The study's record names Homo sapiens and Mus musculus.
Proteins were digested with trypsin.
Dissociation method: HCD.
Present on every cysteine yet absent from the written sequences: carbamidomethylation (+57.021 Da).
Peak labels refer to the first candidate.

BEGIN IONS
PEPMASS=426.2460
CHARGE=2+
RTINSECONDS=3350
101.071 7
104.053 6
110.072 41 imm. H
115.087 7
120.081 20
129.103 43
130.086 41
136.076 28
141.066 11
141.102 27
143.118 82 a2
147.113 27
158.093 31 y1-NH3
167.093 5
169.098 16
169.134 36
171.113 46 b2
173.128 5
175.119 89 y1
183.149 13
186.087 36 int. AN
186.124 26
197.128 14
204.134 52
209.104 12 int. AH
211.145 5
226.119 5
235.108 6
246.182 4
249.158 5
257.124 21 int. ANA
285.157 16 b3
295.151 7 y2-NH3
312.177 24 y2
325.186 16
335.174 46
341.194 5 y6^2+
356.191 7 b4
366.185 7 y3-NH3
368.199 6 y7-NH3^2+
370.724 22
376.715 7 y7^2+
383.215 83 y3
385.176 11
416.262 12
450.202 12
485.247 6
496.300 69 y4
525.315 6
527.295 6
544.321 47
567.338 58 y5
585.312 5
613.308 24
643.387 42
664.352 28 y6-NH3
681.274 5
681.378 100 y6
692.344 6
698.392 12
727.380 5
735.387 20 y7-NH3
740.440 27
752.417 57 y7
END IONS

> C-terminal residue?
Arginine, symbol R.

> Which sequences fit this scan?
{"VANALAHR": "high, 99%"}

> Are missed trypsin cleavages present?
No, none.

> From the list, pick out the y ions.
y1, y2, y3, y4, y5, y6 and y7.

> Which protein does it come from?
Hemoglobin fetal subunit beta (P02081, Bos taurus), residues 136 to 143 (other genes whose proteins hold it: 1).

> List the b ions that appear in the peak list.
b2, b3 and b4.